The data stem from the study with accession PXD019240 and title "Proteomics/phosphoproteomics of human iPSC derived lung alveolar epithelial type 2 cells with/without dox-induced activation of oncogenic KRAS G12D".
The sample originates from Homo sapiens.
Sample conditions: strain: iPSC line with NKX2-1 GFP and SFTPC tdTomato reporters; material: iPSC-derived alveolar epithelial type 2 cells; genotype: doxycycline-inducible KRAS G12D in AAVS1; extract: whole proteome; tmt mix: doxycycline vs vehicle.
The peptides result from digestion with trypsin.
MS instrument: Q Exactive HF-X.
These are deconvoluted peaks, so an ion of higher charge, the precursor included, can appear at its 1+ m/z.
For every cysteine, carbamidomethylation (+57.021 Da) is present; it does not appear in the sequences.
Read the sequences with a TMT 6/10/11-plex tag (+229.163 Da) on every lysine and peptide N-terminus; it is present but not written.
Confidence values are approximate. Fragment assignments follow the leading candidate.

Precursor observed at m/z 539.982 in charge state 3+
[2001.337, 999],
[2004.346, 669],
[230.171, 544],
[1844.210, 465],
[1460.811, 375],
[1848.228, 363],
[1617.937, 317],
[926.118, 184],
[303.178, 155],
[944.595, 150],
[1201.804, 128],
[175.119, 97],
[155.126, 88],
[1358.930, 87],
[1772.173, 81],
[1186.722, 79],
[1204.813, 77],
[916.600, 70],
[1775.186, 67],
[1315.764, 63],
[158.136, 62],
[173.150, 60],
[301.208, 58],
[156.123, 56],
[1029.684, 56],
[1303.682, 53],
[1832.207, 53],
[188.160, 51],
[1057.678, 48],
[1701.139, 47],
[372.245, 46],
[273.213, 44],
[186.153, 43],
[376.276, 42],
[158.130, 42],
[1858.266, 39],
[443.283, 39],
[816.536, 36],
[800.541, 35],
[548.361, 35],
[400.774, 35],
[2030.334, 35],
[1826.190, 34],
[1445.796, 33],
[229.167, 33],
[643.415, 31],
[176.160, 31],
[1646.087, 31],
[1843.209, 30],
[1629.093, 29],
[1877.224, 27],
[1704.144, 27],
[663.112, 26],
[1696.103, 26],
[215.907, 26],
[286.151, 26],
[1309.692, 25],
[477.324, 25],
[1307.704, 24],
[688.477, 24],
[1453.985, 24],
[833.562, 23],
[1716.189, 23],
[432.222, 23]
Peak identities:
230.171 → cleaved tag
1617.937 → precursor
303.178 → y2
944.595 → b4
175.119 → y1
1186.722 → b6
916.600 → a4
1315.764 → b7
1029.684 → a5
1057.678 → b5
816.536 → b3
286.151 → y2-17
688.477 → b2
432.222 → y3
Rank 1: TKQQIEEQR
Confidence in the match: good
Next best: none close
Modifications: only the fixed ones
Elemental formula: C63[13C]8H122N18[15N]2O22
Monoisotopic mass: 1616.9252 Da
Backbone bonds with an ion: 7 of 8
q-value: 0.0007
Measured neutral mass: 1616.924 Da
Order not fixed by the main ion series: T1-K2